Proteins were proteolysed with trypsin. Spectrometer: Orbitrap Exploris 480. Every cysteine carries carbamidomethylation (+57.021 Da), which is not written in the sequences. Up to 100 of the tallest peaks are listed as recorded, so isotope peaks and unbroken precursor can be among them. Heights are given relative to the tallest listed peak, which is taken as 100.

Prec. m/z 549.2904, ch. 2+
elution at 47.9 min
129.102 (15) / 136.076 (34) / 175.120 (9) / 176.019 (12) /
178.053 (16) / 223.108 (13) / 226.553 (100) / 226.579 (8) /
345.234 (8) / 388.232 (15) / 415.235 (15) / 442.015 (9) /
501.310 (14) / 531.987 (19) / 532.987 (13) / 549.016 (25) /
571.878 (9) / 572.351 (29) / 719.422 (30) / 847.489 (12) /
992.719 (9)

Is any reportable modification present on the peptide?
No, none to report.

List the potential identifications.
YSQFALAAAR
Conf.: confident

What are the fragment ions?
136.076 [immonium Y]; 175.120 [y1]; 223.108 [a2]; 388.232 [y4]; 501.310 [y5]; 572.351 [y6]; 719.422 [y7]; 847.489 [y8]

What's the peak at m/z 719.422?
The peak at m/z 719.422 belongs to y7, i.e. the last 7 residues (FALAAAR), charge 1+.

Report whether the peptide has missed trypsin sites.
No missed cleavages.

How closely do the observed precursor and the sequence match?
Theoretical m/z = 549.2905, thus error = -0.3 ppm.

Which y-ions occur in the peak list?
y1, y4, y5, y6, y7 and y8.